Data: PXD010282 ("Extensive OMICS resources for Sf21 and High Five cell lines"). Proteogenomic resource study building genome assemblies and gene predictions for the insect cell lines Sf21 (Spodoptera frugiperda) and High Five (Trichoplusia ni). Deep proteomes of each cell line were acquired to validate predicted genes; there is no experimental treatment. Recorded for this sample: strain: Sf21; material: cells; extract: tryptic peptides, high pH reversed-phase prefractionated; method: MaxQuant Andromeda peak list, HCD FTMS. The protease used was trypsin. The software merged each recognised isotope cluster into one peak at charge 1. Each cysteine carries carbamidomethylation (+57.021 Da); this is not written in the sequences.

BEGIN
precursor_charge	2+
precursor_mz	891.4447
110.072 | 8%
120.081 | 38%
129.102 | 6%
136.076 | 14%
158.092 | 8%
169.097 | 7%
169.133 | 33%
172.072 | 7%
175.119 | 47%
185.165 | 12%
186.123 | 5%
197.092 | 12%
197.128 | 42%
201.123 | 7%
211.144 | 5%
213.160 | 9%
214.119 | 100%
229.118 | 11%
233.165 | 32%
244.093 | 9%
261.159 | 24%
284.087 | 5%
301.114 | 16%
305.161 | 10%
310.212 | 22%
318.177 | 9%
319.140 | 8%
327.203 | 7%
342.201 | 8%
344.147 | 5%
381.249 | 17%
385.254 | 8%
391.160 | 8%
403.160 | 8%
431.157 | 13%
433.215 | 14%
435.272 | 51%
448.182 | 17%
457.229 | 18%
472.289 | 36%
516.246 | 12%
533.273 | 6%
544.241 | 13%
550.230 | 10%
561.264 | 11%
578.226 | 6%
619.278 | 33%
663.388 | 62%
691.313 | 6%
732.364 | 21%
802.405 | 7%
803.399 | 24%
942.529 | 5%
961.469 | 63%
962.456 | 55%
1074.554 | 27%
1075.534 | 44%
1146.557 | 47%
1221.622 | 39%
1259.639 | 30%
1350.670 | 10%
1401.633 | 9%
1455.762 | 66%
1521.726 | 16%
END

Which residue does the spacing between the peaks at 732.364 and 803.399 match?
The difference is 71.035, which corresponds to alanine (A), residue mass 71.037.

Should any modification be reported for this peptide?
No modification to report.

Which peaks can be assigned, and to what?
175.119 y1; 433.215 y4; 619.278 y6; 732.364 y7; 803.399 y8; 961.469 y10; 1074.554 y11; 1221.622 y12; 1350.670 y13; 1521.726 y15; 261.159 b2; 561.264 b5; 158.092 y1-NH3; 544.241 b5-NH3; 691.313 b6-NH3; 962.456 b9-NH3; 233.165 a2; 533.273 a5; 301.114 int(GNE); 319.140 int(FGN); 391.160 int(NEF); 448.182 int(FGNE); 120.081 imm. F

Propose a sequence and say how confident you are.
IFGNEFIASAIGENSGR
Estimated confidence: secure, 99%

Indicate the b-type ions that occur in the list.
b2 and b5.